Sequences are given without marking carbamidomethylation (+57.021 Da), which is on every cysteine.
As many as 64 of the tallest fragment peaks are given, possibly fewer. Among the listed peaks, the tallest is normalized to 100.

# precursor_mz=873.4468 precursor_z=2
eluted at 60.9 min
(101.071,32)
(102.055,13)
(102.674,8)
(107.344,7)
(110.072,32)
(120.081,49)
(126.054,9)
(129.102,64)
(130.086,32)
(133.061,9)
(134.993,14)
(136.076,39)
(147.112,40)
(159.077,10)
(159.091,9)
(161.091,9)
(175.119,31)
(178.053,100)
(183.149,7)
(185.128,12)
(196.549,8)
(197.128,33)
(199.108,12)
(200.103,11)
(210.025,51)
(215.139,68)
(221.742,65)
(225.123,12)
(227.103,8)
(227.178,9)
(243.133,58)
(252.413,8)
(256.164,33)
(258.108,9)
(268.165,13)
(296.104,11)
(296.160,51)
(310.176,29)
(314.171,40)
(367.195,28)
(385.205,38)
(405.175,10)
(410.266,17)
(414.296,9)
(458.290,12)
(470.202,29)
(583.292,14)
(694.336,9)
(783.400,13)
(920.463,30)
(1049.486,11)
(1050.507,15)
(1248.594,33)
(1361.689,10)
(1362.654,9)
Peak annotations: 147.11 = y1 +K, 310.18 = y2 +Y, 470.20 = y3 +C, 583.29 = y4 +L, 783.40 = y6 +SI, 920.46 = y7 +H, 1248.59 = y10 +AQE, 1361.69 = y11 +L, 243.13 = b2 +EL, 314.17 = b3 +A, 385.21 = b4 +A, 1050.51 = b10, 129.10 = y1-H2O, 130.09 = y1-NH3, 225.12 = b2-H2O, 296.16 = b3-H2O, 367.20 = b4-H2O, 102.06 = a1, 215.14 = a2, 185.13 = LA internal, 200.10 = AQ internal, 256.16 = LAA internal, 258.11 = QE internal, 101.07 = Imm-Q, 110.07 = Imm-H, 136.08 = Imm-Y
Likeliest peptide: ELAALAQEHSILCYK
P(correct): 99%
Modifications: only the fixed ones; Chemical formula: C77H124N20O24S; Error: -1.6 ppm; Share of listed intensity explained: 59%; Cleavages seen: 11 of 14; From protein: FHF complex subunit HOOK-interacting protein 1A (FHIP1A, Q05DH4)

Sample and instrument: Species sampled: Homo sapiens. Experimental condition: material: colon tissue; method: LC-MS/MS, Q Exactive HF. Proteolysis: trypsin. Peptides were fragmented with HCD.